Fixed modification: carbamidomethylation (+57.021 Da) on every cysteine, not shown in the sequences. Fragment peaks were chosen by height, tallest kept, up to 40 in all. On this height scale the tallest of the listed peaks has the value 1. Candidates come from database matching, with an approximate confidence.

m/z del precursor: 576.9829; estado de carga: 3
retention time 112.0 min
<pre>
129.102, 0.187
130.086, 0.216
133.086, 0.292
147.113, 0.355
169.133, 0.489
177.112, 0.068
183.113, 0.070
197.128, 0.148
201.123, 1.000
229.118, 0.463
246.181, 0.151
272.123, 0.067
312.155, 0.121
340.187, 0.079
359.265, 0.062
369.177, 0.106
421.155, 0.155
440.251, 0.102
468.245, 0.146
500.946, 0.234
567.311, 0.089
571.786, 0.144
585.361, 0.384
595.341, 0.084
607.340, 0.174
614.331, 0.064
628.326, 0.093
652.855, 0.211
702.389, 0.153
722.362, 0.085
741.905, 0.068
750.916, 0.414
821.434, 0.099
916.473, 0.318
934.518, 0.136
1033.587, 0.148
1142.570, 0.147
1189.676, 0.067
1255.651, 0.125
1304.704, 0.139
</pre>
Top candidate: VEPVDGVVLVDPELVK plus a sodium ion in place of a proton (+21.982 Da), site not determined
Chance of being right: 90%
Protein match: S-arrestin (SAG, P08168) | Position in protein: 38-53 | Measured neutral mass: 1727.927 Da
Peak assignments: 129.102 = y1-H2O; 130.086 = y1-NH3; 147.113 = y1; 169.133 = int PV-CO; 197.128 = int PV; 201.123 = a2; 229.118 = b2; 246.181 = y2; 272.123 = int VDG; 312.155 = int PVD; 340.187 = int PEL; 359.265 = y3; 369.177 = int PVDG; 468.245 = int PVDGV; 500.946 = y14^3; 567.311 = int PVDGVV; 585.361 = y5; 595.341 = y11^2; 652.855 = y12^2; 702.389 = y13^2; 722.362 = y6; 741.905 = y14-H2O^2; 750.916 = y14^2; 821.434 = y7; 934.518 = y8; 1033.587 = y9; 1189.676 = y11; 1304.704 = y12

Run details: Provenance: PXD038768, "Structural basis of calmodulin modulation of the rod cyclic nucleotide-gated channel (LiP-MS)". This sample is of Bos taurus origin. Conditions of this sample: material: rod outer segment membranes. Proteolysis: trypsin. Fragmentation was carried out by HCD, with Orbitrap Exploris 480 as the instrument.